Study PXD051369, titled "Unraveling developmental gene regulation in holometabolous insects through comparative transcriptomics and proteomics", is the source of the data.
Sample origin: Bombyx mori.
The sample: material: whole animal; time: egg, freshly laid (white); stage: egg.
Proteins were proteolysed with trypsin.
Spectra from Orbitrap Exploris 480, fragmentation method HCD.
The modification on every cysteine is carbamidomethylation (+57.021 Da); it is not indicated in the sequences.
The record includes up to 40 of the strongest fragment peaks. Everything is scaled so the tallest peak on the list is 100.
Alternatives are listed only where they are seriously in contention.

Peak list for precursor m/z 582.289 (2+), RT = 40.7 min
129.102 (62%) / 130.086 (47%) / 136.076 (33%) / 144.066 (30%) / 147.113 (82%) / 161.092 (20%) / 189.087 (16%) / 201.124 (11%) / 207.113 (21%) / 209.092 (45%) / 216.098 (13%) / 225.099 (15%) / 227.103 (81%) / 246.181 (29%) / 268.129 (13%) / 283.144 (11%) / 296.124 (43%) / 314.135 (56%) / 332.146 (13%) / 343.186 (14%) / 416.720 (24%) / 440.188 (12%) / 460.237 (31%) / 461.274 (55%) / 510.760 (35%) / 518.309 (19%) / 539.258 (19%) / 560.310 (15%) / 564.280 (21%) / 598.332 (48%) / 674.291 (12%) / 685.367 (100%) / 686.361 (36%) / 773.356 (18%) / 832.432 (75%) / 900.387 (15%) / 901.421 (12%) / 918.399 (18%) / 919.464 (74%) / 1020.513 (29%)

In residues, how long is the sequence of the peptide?
Residues: 10.

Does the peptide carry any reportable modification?
Yes, it bears acetylation on the N-terminus.

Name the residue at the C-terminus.
Lysine (K)

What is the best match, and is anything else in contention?
[Acetyl]-TTSFSHSQVK
Conf.: 0.99

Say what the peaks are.
129.102 y1-H2O
130.086 y1-NH3
144.066 b1
147.113 y1
161.092 int TS-CO
189.087 int TS
216.098 int SQ
225.099 int SH
227.103 b2-H2O
246.181 y2
314.135 b3-H2O
332.146 b3
343.186 y6++
416.720 y7++
440.188 int SHSQ
460.237 y8++
461.274 y4
510.760 y9++
598.332 y5
685.367 y6
832.432 y7
900.387 b8-H2O
918.399 b8
919.464 y8
1020.513 y9

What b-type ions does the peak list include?
b1, b3 and b8.

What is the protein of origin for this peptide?
30K protein 13 (692790, Q2PQU4), residues 2 to 11 (not unique: other genes encoding it, 1).